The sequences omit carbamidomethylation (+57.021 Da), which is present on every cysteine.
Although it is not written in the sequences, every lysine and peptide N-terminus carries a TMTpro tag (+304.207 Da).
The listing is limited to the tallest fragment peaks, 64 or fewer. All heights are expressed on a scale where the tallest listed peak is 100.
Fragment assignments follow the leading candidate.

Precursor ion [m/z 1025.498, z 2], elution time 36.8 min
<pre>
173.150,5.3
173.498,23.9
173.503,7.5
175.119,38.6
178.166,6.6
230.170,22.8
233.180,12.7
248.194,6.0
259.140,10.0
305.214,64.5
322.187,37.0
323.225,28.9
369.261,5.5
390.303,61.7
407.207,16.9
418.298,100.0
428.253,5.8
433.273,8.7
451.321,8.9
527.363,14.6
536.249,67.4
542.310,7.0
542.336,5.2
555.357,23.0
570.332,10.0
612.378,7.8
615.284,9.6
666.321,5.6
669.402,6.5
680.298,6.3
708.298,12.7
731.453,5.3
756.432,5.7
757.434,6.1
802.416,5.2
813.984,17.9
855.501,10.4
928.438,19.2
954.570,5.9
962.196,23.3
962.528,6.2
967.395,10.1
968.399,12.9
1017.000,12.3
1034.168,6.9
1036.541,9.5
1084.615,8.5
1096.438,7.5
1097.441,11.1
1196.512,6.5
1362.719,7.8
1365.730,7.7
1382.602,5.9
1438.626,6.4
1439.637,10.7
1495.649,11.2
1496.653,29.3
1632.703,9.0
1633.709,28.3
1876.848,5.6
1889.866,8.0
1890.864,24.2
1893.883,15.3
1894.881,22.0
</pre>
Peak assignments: 175.119 -> y1 +R | 407.207 -> y3 +MT | 536.249 -> y4 +E | 708.298 -> y6 +GD | 967.395 -> y8 +MQ | 1096.438 -> y9 +E | 1438.626 -> y13 | 1495.649 -> y14 +G | 1632.703 -> y15 +H | 418.298 -> b1 +I | 555.357 -> b2 +H | 612.378 -> b3 +G | 669.402 -> b4 +G | 756.432 -> b5 +S | 855.501 -> b6 +V | 954.570 -> b7 +V | 542.310 -> b8++ +E | 259.140 -> y2-NH3 | 390.303 -> a1 | 527.363 -> a2 | 1017.000 -> parent-NH3++ | 305.214 -> tag ion | 1439.637 -> y13 isotope
Peptide: IHGGSVVEMQGDEMTR - 90%
Mods: only the fixed ones | Explained intensity: 51% | Protein: Isocitrate dehydrogenase [NADP] cytoplasmic (Idh1, P41562) | Residues: 5-20 | Neutral mass: 2048.981 Da

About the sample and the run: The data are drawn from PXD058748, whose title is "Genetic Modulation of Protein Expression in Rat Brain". The sample was obtained from Rattus norvegicus. Sample conditions: material: whole brain. Peptides were generated by digestion with trypsin. For these measurements the instrument was Orbitrap Fusion and fragmentation was done by HCD.